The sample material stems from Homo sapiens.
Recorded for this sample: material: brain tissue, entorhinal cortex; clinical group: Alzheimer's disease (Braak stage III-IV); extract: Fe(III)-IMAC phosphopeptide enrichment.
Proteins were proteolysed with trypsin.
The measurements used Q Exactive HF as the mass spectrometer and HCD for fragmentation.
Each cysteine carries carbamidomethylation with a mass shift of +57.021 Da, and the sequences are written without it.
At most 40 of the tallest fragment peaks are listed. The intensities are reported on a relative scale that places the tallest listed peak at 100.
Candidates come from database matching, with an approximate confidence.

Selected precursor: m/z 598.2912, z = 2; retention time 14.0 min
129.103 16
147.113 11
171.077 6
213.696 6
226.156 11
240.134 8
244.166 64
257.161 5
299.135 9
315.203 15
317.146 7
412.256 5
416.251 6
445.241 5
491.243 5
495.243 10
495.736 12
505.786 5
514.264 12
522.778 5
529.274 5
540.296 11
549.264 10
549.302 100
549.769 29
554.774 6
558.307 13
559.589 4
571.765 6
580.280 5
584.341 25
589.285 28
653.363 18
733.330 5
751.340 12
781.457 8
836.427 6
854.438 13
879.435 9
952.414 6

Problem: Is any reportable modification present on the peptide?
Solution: Yes. Reportable: phosphorylation on S5.

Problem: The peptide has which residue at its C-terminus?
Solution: It is lysine (K).

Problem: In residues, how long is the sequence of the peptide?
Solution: Peptide length = 11 residues.

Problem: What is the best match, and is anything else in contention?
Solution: STQKS[Phospho]PATAPK [confident]

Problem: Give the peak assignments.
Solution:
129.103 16 y1-H2O
147.113 11 y1
171.077 6 b2-H2O
213.696 6 unassigned
226.156 11 y2-H2O
240.134 8 unassigned
244.166 64 y2
257.161 5 internal-QK
299.135 9 b3-H2O
315.203 15 y3
317.146 7 b3
412.256 5 unassigned
416.251 6 y4
445.241 5 b4
491.243 5 unassigned
495.243 10 y9-H2O^2
495.736 12 y9-NH3^2
505.786 5 y10-H3PO4^2
514.264 12 b5-H3PO4
522.778 5 unassigned
529.274 5 unassigned
540.296 11 unassigned
549.264 10 unassigned
549.302 100 p-H3PO4^2
549.769 29 unassigned
554.774 6 y10^2
558.307 13 unassigned
559.589 4 unassigned
571.765 6 unassigned
580.280 5 unassigned
584.341 25 y6
589.285 28 p-H2O^2
653.363 18 y7-H3PO4
733.330 5 y7-H2O
751.340 12 y7
781.457 8 y8-H3PO4
836.427 6 unassigned
854.438 13 b9-H3PO4
879.435 9 y8
952.414 6 b9

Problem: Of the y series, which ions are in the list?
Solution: y1, y2, y3, y4, y6, y7, y8 and y10.

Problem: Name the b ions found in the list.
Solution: b3, b4 and b9.